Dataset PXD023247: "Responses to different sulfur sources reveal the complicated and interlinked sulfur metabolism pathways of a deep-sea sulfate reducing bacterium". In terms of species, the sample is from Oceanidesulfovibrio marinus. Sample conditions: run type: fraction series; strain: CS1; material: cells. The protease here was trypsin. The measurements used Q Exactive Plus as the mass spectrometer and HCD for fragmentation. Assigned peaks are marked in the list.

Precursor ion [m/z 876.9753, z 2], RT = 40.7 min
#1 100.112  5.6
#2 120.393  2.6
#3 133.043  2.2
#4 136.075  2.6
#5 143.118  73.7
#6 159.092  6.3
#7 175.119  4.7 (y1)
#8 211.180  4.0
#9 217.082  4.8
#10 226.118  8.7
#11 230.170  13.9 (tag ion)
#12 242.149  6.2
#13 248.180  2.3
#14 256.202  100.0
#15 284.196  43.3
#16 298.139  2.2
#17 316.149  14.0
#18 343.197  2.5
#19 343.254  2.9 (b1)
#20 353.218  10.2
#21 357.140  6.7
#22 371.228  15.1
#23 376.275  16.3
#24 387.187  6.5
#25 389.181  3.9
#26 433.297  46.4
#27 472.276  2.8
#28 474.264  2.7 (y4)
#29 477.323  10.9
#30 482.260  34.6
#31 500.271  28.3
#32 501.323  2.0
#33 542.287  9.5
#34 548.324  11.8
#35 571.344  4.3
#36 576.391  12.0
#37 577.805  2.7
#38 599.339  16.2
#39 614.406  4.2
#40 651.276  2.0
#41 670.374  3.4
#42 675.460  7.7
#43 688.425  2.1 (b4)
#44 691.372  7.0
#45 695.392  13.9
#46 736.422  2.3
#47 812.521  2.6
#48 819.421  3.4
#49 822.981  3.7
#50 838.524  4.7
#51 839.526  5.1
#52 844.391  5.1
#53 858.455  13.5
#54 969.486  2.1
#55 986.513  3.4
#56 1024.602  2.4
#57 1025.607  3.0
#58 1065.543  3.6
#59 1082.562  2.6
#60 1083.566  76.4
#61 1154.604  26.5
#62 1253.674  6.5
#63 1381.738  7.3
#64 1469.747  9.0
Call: (+229.16)-LMLTPHLEDEGLR, probability 50%; alternatively another sequence or form, probability 50%
Observed mass: 1751.936 Da